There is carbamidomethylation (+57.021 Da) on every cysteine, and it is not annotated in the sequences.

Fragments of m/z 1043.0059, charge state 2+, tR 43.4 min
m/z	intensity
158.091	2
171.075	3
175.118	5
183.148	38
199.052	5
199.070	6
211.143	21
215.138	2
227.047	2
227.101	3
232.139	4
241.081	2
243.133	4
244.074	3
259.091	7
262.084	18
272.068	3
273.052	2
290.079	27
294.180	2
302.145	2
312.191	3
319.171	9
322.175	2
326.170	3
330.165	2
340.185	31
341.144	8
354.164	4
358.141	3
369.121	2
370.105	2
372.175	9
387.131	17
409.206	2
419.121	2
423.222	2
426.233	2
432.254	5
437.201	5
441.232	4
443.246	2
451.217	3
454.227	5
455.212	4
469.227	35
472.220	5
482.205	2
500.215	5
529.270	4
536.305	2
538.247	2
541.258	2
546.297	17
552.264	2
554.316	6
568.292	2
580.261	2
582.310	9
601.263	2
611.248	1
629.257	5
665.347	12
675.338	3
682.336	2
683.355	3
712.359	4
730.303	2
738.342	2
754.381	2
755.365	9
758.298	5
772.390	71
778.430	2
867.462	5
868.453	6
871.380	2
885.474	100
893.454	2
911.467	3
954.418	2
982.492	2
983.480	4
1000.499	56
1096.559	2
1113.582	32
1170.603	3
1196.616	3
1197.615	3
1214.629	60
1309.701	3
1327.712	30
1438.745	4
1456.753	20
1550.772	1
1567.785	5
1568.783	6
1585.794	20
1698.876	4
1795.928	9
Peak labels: {"158.091": "y1-NH3", "175.118": "y1", "183.148": "internal PI-CO", "211.143": "internal PI", "215.138": "internal LT", "227.101": "internal EP", "232.139": "y2", "241.081": "internal EE-H2O", "243.133": "internal IE", "259.091": "internal EE", "262.084": "a2", "272.068": "b2-H2O", "290.079": "b2", "302.145": "y3-NH3", "319.171": "y3", "322.175": "internal EPI-H2O", "326.170": "internal DLP", "330.165": "internal TID", "340.185": "internal EPI", "341.144": "internal PEN", "354.164": "internal IEE-H2O", "369.121": "b3-H2O", "372.175": "internal IEE", "387.131": "b3", "432.254": "y4", "443.246": "internal LTID", "454.227": "internal LPEN", "455.212": "internal DLPE", "469.227": "internal EPIE", "472.220": "a4", "482.205": "b4-H2O", "500.215": "b4", "529.270": "y5-NH3", "541.258": "internal PENLS", "546.297": "y5", "582.310": "internal PIEEL", "601.263": "a5", "611.248": "b5-H2O", "629.257": "b5", "675.338": "y6", "683.355": "internal PIEELT", "730.303": "a6", "754.381": "y7-H2O", "755.365": "y7-NH3", "758.298": "b6", "772.390": "y7", "867.462": "y8-H2O", "868.453": "y8-NH3", "871.380": "b7", "885.474": "y8", "954.418": "b8-H2O", "982.492": "y9-H2O", "983.480": "y9-NH3", "1000.499": "y9", "1096.559": "y10-NH3", "1113.582": "y10", "1196.616": "y11-H2O", "1197.615": "y11-H2O 13C", "1214.629": "y11", "1309.701": "y12-H2O", "1327.712": "y12", "1438.745": "y13-H2O", "1456.753": "y13", "1567.785": "y14-H2O", "1568.783": "y14-NH3", "1585.794": "y14", "1698.876": "y15", "1795.928": "y16"}
Sequence: CEPIEELTIDLPENLSGR
Assignment confidence: near certain
PTMs: only the fixed ones; Formula: C88H145N23O33S; Calculated monoisotopic mass: 2084.0096 Da; Mass error: -5.9 ppm; Share of listed intensity explained: 89%; Source protein: Large ribosomal subunit assembly factor BipA (bipA, A5FA32); Residues: 395-412; Species: Flavobacterium johnsoniae; Observed mass: 2083.997 Da

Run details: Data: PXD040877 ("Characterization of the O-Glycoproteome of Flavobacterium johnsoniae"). Taxon: Flavobacterium johnsoniae UW101. Conditions of this sample: strain: UW101; material: soluble fraction; extract: SDS-PAGE gel bands, trypsin digest. The protease here was trypsin. What were the spectra measured on? Orbitrap Fusion Lumos.